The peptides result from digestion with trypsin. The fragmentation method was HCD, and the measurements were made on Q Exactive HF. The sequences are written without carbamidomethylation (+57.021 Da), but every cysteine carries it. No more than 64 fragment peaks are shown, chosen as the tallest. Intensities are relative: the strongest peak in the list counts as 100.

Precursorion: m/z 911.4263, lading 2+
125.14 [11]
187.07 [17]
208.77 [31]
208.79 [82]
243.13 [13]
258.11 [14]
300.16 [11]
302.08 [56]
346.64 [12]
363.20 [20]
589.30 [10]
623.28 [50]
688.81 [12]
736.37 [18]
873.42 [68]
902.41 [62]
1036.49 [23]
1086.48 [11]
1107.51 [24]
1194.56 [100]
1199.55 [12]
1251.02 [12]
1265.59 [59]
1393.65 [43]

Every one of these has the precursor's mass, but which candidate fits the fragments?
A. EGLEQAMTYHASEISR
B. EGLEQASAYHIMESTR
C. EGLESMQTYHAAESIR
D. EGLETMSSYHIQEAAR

B
Ion types: b and y; matched: 5 for A, 12 for B, 3 for C and 4 for D.

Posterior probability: 99%
Annotated peaks: b2 187.07; int(LE) 243.13; int(EQ) 258.11; b3 300.16; y3 363.20; y5 623.28; y12-NH3++ 688.81; y6 736.37; y7 873.42; precursor-H2O++ 902.41; y8 1036.49; b10 1086.48; y9 1107.51; y10 1194.56; y11 1265.59; y12 1393.65